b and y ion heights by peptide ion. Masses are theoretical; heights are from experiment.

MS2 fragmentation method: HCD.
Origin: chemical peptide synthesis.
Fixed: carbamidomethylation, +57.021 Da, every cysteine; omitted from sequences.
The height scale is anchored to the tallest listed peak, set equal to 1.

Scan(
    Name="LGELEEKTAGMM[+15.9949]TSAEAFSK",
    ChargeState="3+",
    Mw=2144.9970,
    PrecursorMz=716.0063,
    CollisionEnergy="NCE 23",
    peak_list={
    147.113: (0.081, "y(1)"),
    171.113: (0.303, "b(2)"),
    300.155: (0.695, "b(3)"),
    413.239: (0.354, "b(4)"),
    452.250: (0.070, "y(4)"),
    494.226: (0.119, "y(9)^2"),
    542.282: (0.216, "b(5)"),
    559.746: (0.087, "y(10)^2"),
    580.287: (0.110, "b(11)^2"),
    588.257: (0.076, "y(11)^2"),
    652.330: (0.325, "y(6)"),
    653.805: (0.209, "b(12)^2"),
    674.300: (0.085, "y(13)^2"),
    704.328: (0.445, "b(13)^2"),
    738.347: (0.268, "y(14)^2"),
    739.362: (0.668, "y(7)"),
    802.868: (0.513, "y(15)^2"),
    840.410: (0.732, "y(8)"),
    867.390: (1.000, "y(16)^2"),
    923.932: (0.492, "y(17)^2"),
    971.504: (0.098, "b(9)"),
    987.445: (0.286, "y(9)"),
    988.453: (0.276, "y(18)^2"),
    1016.964: (0.445, "y(19)^2")
}
)

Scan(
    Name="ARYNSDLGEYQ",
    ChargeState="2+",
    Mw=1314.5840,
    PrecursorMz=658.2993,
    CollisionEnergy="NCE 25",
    peak_list={
    147.076: (0.750, "y(1)"),
    228.146: (0.025, "b(2)"),
    310.140: (0.893, "y(2)"),
    354.159: (0.005, "b(6)^2"),
    391.209: (0.011, "b(3)"),
    410.701: (0.014, "b(7)^2"),
    439.212: (0.023, "b(8)^2"),
    496.204: (0.073, "y(4)"),
    503.733: (0.096, "b(9)^2"),
    505.252: (0.042, "b(4)"),
    585.265: (0.043, "b(10)^2"),
    592.284: (0.034, "b(5)"),
    609.288: (0.031, "y(5)"),
    707.311: (0.164, "b(6)"),
    724.315: (0.006, "y(6)"),
    811.347: (0.007, "y(7)"),
    820.395: (0.247, "b(7)"),
    877.416: (0.141, "b(8)"),
    925.390: (0.002, "y(8)"),
    1006.459: (1.000, "b(9)"),
    1088.453: (0.004, "y(9)"),
    1169.522: (0.470, "b(10)")
}
)

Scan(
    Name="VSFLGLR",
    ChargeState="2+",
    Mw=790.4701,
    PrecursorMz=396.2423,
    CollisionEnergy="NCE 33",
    peak_list={
    175.119: (0.197, "y(1)"),
    187.108: (0.210, "b(2)"),
    288.203: (0.033, "y(2)"),
    334.176: (0.022, "b(3)"),
    345.224: (0.476, "y(3)"),
    458.309: (0.483, "y(4)"),
    605.377: (0.771, "y(5)"),
    692.409: (1.000, "y(6)")
}
)

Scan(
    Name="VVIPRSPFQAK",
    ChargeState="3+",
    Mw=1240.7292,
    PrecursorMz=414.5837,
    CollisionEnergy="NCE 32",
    peak_list={
    147.113: (0.304, "y(1)"),
    199.144: (0.396, "b(2)"),
    218.150: (0.331, "y(2)"),
    312.228: (0.005, "b(3)"),
    346.208: (0.048, "y(3)"),
    417.235: (0.018, "y(7)^2"),
    465.761: (1.000, "y(8)^2"),
    493.277: (0.024, "y(4)"),
    522.303: (0.855, "y(9)^2"),
    571.838: (0.307, "y(10)^2"),
    590.330: (0.038, "y(5)"),
    677.362: (0.056, "y(6)"),
    833.463: (0.028, "y(7)"),
    930.516: (0.455, "y(8)")
}
)

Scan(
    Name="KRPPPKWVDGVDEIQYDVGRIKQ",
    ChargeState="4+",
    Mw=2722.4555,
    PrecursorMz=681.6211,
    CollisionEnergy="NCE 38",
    peak_list={
    147.076: (1.000, "y(1)"),
    240.158: (0.038, "b(4)^2"),
    275.171: (0.071, "y(2)"),
    285.203: (0.296, "b(2)"),
    288.684: (0.034, "b(5)^2"),
    352.732: (0.030, "b(6)^2"),
    445.772: (0.101, "b(7)^2"),
    495.306: (0.048, "b(8)^2"),
    552.819: (0.049, "b(9)^2"),
    581.330: (0.048, "b(10)^2"),
    601.378: (0.269, "y(5)"),
    630.864: (0.070, "b(11)^2"),
    688.378: (0.183, "b(12)^2"),
    700.446: (0.316, "y(6)"),
    704.457: (0.202, "b(6)"),
    752.899: (0.285, "b(13)^2"),
    779.410: (0.056, "b(20)^3"),
    809.441: (0.079, "b(14)^2"),
    810.423: (0.043, "y(14)^2"),
    815.473: (0.297, "y(7)"),
    978.537: (0.264, "y(8)"),
    1090.560: (0.063, "b(19)^2"),
    1106.595: (0.104, "y(9)")
}
)

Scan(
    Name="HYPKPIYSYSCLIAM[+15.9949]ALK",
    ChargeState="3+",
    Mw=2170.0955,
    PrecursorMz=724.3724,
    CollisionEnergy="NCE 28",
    peak_list={
    147.113: (0.257, "y(1)"),
    260.197: (0.136, "y(2)"),
    301.130: (1.000, "b(2)"),
    312.169: (0.035, "b(5)^2"),
    331.234: (0.038, "y(3)"),
    368.711: (0.098, "b(6)^2"),
    450.242: (0.158, "b(7)^2"),
    468.256: (0.055, "y(8)^2"),
    478.269: (0.101, "y(4)"),
    493.758: (0.156, "b(8)^2"),
    511.772: (0.031, "y(9)^2"),
    526.277: (0.028, "b(4)"),
    549.307: (0.373, "y(5)"),
    575.290: (0.153, "b(9)^2"),
    593.304: (0.040, "y(10)^2"),
    618.806: (0.107, "b(10)^2"),
    662.391: (0.388, "y(6)"),
    698.821: (0.179, "b(11)^2"),
    736.414: (0.113, "b(6)"),
    755.363: (0.306, "b(12)^2"),
    775.475: (0.275, "y(7)"),
    811.905: (0.125, "b(13)^2"),
    823.420: (0.219, "y(14)^2"),
    847.424: (0.141, "b(14)^2"),
    899.477: (0.105, "b(7)"),
    920.942: (0.038, "b(15)^2"),
    935.505: (0.309, "y(8)"),
    935.994: (0.560, "y(16)^2"),
    956.460: (0.049, "b(16)^2"),
    986.509: (0.106, "b(8)"),
    1013.002: (0.039, "b(17)^2"),
    1017.526: (0.146, "y(17)^2"),
    1022.537: (0.482, "y(9)"),
    1149.573: (0.053, "b(9)"),
    1185.601: (0.114, "y(10)"),
    1272.633: (0.191, "y(11)"),
    1435.696: (0.092, "y(12)")
}
)

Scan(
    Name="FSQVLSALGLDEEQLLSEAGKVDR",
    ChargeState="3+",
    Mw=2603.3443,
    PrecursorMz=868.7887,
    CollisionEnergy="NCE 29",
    peak_list={
    175.119: (0.194, "y(1)"),
    235.108: (0.092, "b(2)"),
    290.146: (0.108, "y(2)"),
    363.166: (0.510, "b(3)"),
    389.214: (0.140, "y(3)"),
    431.225: (0.043, "y(8)^2"),
    462.235: (0.390, "b(4)"),
    487.767: (0.015, "y(9)^2"),
    517.309: (0.048, "y(4)"),
    544.309: (0.013, "y(10)^2"),
    574.331: (0.186, "y(5)"),
    575.319: (0.169, "b(5)"),
    608.338: (0.035, "y(11)^2"),
    645.368: (0.235, "y(6)"),
    662.351: (0.034, "b(6)"),
    672.859: (0.023, "y(12)^2"),
    733.388: (0.066, "b(7)"),
    737.381: (0.095, "y(13)^2"),
    774.410: (0.146, "y(7)"),
    794.894: (0.174, "y(14)^2"),
    846.472: (0.043, "b(8)"),
    851.436: (0.177, "y(15)^2"),
    861.442: (0.541, "y(8)"),
    879.947: (0.927, "y(16)^2"),
    903.493: (0.016, "b(9)"),
    936.489: (0.546, "y(17)^2"),
    972.008: (0.392, "y(18)^2"),
    974.527: (0.362, "y(9)"),
    1015.524: (1.000, "y(19)^2"),
    1072.066: (0.815, "y(20)^2"),
    1087.611: (0.186, "y(10)"),
    1121.600: (0.247, "y(21)^2"),
    1185.629: (0.038, "y(22)^2"),
    1215.669: (0.129, "y(11)"),
    1229.145: (0.018, "y(23)^2"),
    1344.712: (0.077, "y(12)"),
    1473.754: (0.073, "y(13)"),
    1588.781: (0.108, "y(14)"),
    1701.865: (0.020, "y(15)"),
    1758.887: (0.053, "y(16)"),
    1871.971: (0.011, "y(17)")
}
)

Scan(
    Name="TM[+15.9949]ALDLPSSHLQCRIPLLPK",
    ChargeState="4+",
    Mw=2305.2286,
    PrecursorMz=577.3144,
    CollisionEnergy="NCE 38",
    peak_list={
    147.113: (0.215, "y(1)"),
    244.166: (1.000, "y(2)"),
    249.090: (0.366, "b(2)"),
    320.127: (0.197, "b(3)"),
    357.250: (0.096, "y(3)"),
    433.212: (0.031, "b(4)"),
    458.939: (0.014, "y(11)^3"),
    487.950: (0.031, "y(12)^3"),
    548.238: (0.086, "b(5)"),
    549.312: (0.236, "y(14)^3"),
    562.834: (0.021, "y(9)^2"),
    567.386: (0.083, "y(5)"),
    587.006: (0.034, "y(15)^3"),
    619.376: (0.066, "y(10)^2"),
    661.323: (0.021, "b(6)"),
    687.906: (0.171, "y(11)^2"),
    731.422: (0.067, "y(12)^2"),
    774.938: (0.091, "y(13)^2"),
    823.464: (0.391, "y(14)^2"),
    880.006: (0.037, "y(15)^2"),
    937.519: (0.058, "y(16)^2"),
    996.602: (0.044, "y(8)"),
    1080.569: (0.018, "b(19)^2"),
    1124.661: (0.053, "y(9)"),
    1237.745: (0.033, "y(10)")
}
)

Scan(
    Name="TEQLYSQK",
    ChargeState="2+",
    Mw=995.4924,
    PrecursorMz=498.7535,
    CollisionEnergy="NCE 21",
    peak_list={
    147.113: (0.057, "y(1)"),
    231.098: (0.768, "b(2)"),
    263.137: (0.003, "y(4)^2"),
    275.171: (0.024, "y(2)"),
    359.156: (0.237, "b(3)"),
    362.203: (0.235, "y(3)"),
    383.708: (0.179, "y(6)^2"),
    448.230: (0.059, "y(7)^2"),
    472.240: (0.145, "b(4)"),
    525.267: (0.332, "y(4)"),
    635.304: (0.070, "b(5)"),
    638.351: (0.346, "y(5)"),
    722.336: (0.012, "b(6)"),
    766.409: (1.000, "y(6)"),
    850.394: (0.017, "b(7)"),
    895.452: (0.049, "y(7)")
}
)

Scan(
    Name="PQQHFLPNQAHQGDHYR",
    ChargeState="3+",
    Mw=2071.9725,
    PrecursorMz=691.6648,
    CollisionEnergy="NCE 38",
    peak_list={
    175.119: (0.368, "y(1)"),
    226.119: (0.699, "b(2)"),
    338.182: (0.074, "y(2)"),
    354.177: (0.353, "b(3)"),
    456.707: (0.191, "y(7)^2"),
    475.241: (1.000, "y(3)"),
    491.236: (0.209, "b(4)"),
    638.305: (0.284, "b(5)"),
    647.290: (0.439, "y(5)"),
    661.803: (0.277, "y(11)^2"),
    718.345: (0.193, "y(12)^2"),
    751.389: (0.327, "b(6)"),
    775.348: (0.512, "y(6)"),
    912.407: (0.533, "y(7)"),
    983.444: (0.244, "y(8)"),
    1225.546: (0.070, "y(10)"),
    1322.599: (0.371, "y(11)")
}
)

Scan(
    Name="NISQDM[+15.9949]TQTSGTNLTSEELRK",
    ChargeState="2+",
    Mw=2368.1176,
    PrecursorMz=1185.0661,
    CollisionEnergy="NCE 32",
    peak_list={
    228.134: (0.745, "b(2)"),
    303.214: (0.192, "y(2)"),
    416.298: (0.464, "y(3)"),
    545.341: (0.370, "y(4)"),
    558.252: (0.140, "b(5)"),
    674.383: (0.305, "y(5)"),
    705.287: (0.135, "b(6)"),
    761.415: (0.584, "y(6)"),
    806.335: (0.150, "b(7)"),
    862.463: (0.675, "y(7)"),
    906.444: (0.271, "y(16)^2"),
    963.957: (0.148, "y(17)^2"),
    975.547: (0.359, "y(8)"),
    1071.503: (0.688, "y(19)^2"),
    1089.590: (0.400, "y(9)"),
    1190.638: (0.234, "y(10)"),
    1247.659: (0.812, "y(11)"),
    1334.691: (0.941, "y(12)"),
    1435.739: (1.000, "y(13)"),
    1563.797: (0.358, "y(14)"),
    1664.845: (0.360, "y(15)")
}
)

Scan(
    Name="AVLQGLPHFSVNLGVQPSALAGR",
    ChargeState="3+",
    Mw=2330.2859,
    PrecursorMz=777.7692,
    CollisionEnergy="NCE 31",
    peak_list={
    171.113: (0.133, "b(2)"),
    175.119: (0.094, "y(1)"),
    232.140: (0.033, "y(2)"),
    284.197: (0.050, "b(3)"),
    303.178: (0.064, "y(3)"),
    336.195: (0.113, "y(7)^2"),
    416.262: (0.051, "y(4)"),
    469.277: (0.038, "b(5)"),
    487.299: (0.057, "y(5)"),
    574.331: (0.308, "y(6)"),
    575.324: (0.056, "b(11)^2"),
    632.346: (0.053, "b(12)^2"),
    671.383: (1.000, "y(7)"),
    799.442: (0.272, "y(8)"),
    875.473: (0.094, "y(17)^2"),
    898.510: (0.084, "y(9)"),
    955.532: (0.253, "y(10)"),
    1050.573: (0.047, "b(10)"),
    1050.584: (0.047, "b(21)^2"),
    1149.641: (0.070, "b(11)"),
    1182.659: (0.047, "y(12)"),
    1263.684: (0.101, "b(12)"),
    1368.759: (0.048, "y(14)"),
    1433.790: (0.077, "b(14)"),
    1515.828: (0.032, "y(15)"),
    1532.858: (0.047, "b(15)")
}
)

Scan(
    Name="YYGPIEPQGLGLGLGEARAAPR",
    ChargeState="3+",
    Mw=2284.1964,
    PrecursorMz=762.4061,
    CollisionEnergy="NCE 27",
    peak_list={
    175.119: (0.008, "y(1)"),
    321.196: (0.009, "y(6)^2"),
    327.134: (0.044, "b(2)"),
    384.155: (0.028, "b(3)"),
    414.228: (0.005, "y(8)^2"),
    499.281: (0.013, "y(10)^2"),
    555.823: (0.005, "y(11)^2"),
    584.333: (0.057, "y(12)^2"),
    594.292: (0.010, "b(5)"),
    640.875: (0.010, "y(13)^2"),
    641.384: (0.021, "y(6)"),
    669.386: (0.055, "y(14)^2"),
    723.335: (0.038, "b(6)"),
    733.415: (0.028, "y(15)^2"),
    781.942: (1.000, "y(16)^2"),
    846.463: (0.214, "y(17)^2"),
    903.005: (0.058, "y(18)^2"),
    936.486: (0.003, "b(18)^2"),
    948.446: (0.005, "b(8)"),
    951.531: (0.091, "y(19)^2"),
    980.042: (0.368, "y(20)^2"),
    1061.574: (0.024, "y(21)^2")
}
)